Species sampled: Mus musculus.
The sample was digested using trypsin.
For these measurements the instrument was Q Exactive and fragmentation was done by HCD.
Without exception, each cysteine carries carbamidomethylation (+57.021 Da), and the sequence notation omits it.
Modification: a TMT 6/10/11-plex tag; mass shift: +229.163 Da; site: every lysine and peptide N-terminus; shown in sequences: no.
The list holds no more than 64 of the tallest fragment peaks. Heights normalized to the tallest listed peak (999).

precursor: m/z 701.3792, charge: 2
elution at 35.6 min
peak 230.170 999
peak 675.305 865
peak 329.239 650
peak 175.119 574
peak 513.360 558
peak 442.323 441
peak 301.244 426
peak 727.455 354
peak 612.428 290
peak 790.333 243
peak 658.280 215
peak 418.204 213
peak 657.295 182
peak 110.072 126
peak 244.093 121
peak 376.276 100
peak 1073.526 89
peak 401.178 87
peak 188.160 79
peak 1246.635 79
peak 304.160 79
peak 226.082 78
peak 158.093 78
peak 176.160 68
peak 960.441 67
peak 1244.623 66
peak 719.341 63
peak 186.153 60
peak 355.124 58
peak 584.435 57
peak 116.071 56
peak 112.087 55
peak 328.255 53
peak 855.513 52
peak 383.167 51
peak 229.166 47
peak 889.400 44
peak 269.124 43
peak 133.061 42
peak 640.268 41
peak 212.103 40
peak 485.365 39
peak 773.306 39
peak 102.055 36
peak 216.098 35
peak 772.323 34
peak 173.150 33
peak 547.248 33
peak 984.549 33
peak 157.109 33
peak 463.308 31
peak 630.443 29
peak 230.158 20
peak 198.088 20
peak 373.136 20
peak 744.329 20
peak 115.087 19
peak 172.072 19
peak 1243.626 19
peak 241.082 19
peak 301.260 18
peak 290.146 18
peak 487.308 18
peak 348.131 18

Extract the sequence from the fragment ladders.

For precursor m/z 701.3792 and charge 2+: neutral mass 1400.744 Da.

y series | from C-terminus | start H2O + H+ (19.018):
y1 175.119: +156.101 = R
y2 304.160: +129.041 = E
y3 418.204: +114.044 = N
y4 547.248: +129.044 = E
y5 675.305: +128.057 = Q
y6 790.333: +115.028 = a mass that would fit D
y7 889.400: +99.067 = V
y8 960.441: +71.041 = A
y9 1073.526: +113.085 = L/I
MH+ exceeds the last y ion by 328.23, corresponding to V with the terminal +229.16

b ions, from the N-terminus, starting at a proton (1.007):
b1 329.239: +328.232 = V with the terminal +229.16
b2 442.323: +113.084 = L/I
b3 513.360: +71.037 = A
b4 612.428: +99.068 = V
b5 727.455: +115.027 = a mass that would fit D
b6 855.513: +128.058 = Q
b7 984.549: +129.036 = E
Step from the final b ion to the whole peptide (MH+ - H2O): 399.19 = a stretch that the mass alone does not identify

These singly charged ions give only part of the sequence: VLAV(115.027 Da)QENER. Read L as L or I.

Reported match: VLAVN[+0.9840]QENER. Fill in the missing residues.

115.027 = N[+0.9840] (calculated 115.027)
Calculated mass 1400.746 Da; observed 1400.744 Da.

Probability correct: 0.99
Peak assignments:
mz,ion
230.170,intact tag
675.305,y5
329.239,b1
175.119,y1
513.360,b3
442.323,b2
301.244,a1
727.455,b5
612.428,b4
790.333,y6
658.280,y5-17
418.204,y3
657.295,y5-18
244.093,internal N[+0.9840]Q
1073.526,y9
401.178,y3-17
304.160,y2
158.093,y1-17
960.441,y8
355.124,internal N[+0.9840]QE-18
584.435,a4
112.087,imm R-17
855.513,b6
889.400,y7
485.365,a3
773.306,y6-17
102.055,imm E
216.098,internal N[+0.9840]Q-28
772.323,y6-18
547.248,y4
984.549,b7
157.109,y1-18
373.136,internal N[+0.9840]QE